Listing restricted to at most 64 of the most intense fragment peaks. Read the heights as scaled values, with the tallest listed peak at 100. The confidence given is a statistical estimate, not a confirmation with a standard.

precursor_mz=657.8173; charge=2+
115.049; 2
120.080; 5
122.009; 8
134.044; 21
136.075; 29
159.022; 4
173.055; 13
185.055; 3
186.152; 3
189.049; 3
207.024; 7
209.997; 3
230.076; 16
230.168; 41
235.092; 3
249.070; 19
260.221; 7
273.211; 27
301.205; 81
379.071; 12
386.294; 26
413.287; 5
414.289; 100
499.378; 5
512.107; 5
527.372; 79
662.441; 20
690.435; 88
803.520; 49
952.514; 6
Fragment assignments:
| m/z | ion |
|---|---|
| 134.044 | y1 +D |
| 249.070 | y2 +D |
| 512.107 | y5 +C(mmts)GG |
| 301.205 | b1 +(tmt)-A |
| 414.289 | b2 +L |
| 527.372 | b3 +L |
| 690.435 | b4 +Y |
| 803.520 | b5 +L |
| 952.514 | b6 +C(mmts) |
| 273.211 | a1 |
| 386.294 | a2 |
| 499.378 | a3 |
| 662.441 | a4 |
| 115.049 | int GG |
| 173.055 | int GD |
| 207.024 | int C(mmts)G |
| 230.076 | int GGD |
| 379.071 | int C(mmts)GGD |
| 136.075 | immonium Y |
| 230.168 | intact tag |
Plausible peptides: {"(tmt)-ALLYLC(mmts)GGDD": "firm, 99%"}
Elemental formula: C54[13C]4H92N11[15N]O18S2
Monoisotopic mass: 1313.6199 Da
Share of listed intensity explained: 93%
Bonds covered: 8 of 9
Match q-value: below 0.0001

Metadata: The study covers Mus musculus and Rattus norvegicus. Protease for the digest: trypsin. For these measurements the instrument was Q Exactive HF.